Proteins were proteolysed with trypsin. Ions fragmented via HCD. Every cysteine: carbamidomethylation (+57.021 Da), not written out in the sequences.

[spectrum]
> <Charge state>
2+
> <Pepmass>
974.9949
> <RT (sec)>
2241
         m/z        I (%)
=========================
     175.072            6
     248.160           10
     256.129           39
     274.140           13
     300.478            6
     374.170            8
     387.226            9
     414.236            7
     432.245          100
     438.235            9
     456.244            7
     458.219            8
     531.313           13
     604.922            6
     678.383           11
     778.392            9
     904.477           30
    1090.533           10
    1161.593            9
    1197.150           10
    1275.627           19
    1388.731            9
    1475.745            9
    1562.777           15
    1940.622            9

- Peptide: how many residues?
  It has 19 residues.

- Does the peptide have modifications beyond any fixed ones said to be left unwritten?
  None to report.

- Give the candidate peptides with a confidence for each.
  {"SSVLSSLNADAPEFVPSTK": "confident, 99%"}

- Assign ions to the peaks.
  248.160 (y2+) | 432.245 (y4+) | 531.313 (y5+) | 678.383 (y6+) | 904.477 (y8+) | 1090.533 (y10+) | 1161.593 (y11+) | 1275.627 (y12+) | 1388.731 (y13+) | 1475.745 (y14+) | 1562.777 (y15+) | 175.072 (b2+) | 274.140 (b3+) | 387.226 (b4+) | 414.236 (y4-H2O+) | 256.129 (b3-H2O+) | 456.244 (b5-H2O+) | 374.170 (int PEF)